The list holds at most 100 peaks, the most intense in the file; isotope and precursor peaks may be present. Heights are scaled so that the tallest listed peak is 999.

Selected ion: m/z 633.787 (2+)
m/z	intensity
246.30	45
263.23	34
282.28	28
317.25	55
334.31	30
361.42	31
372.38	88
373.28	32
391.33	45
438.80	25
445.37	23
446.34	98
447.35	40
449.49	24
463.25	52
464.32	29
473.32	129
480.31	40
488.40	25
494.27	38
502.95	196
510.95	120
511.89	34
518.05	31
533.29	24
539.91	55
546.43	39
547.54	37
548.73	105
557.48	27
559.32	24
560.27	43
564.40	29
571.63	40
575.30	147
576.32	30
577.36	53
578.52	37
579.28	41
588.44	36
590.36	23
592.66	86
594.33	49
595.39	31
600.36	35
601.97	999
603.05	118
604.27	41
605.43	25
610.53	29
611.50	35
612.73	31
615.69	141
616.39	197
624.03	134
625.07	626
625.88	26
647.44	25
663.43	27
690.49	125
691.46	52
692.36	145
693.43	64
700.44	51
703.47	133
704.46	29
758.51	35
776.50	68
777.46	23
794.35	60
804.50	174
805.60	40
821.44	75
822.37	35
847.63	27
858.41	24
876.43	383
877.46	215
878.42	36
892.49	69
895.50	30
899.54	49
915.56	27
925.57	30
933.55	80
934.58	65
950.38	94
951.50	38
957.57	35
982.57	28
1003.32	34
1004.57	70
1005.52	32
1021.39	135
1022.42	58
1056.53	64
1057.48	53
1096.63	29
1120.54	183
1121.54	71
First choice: M(ox)DKWDEEAVK (99%)
PTMs: oxidation on M1
Formula: C54H83N13O20S
Share of listed intensity explained: 41%
Bonds covered: 8 of 9
Observed mass: 1265.559 Da
Stretches of unproven order: M1-D2
Fragment ions: [(246.30, "y2"), (263.23, "b2"), (317.25, "y3"), (391.33, "b3"), (446.34, "y4"), (447.35, "y4+i"), (502.95, "y8^2"), (559.32, "b4-H2O"), (560.27, "b4-NH3"), (575.30, "y5"), (576.32, "y5+i"), (577.36, "b4"), (625.07, "parent-H2O^2"), (690.49, "y6"), (691.46, "y6+i"), (692.36, "b5"), (693.43, "b5+i"), (821.44, "b6"), (822.37, "b6+i"), (876.43, "y7"), (877.46, "y7+i"), (950.38, "b7"), (951.50, "b7+i"), (1004.57, "y8"), (1005.52, "y8+i"), (1021.39, "b8"), (1022.42, "b8+i"), (1120.54, "b9"), (1121.54, "b9+i")]

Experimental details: Species in the dataset: Bathymodiolus thermophilus and Bathymodiolus azoricus. The sample: material: gill tissue. Enzyme used for proteolysis: trypsin. Fragments were measured at unit resolution, so match them within 0.5 m/z.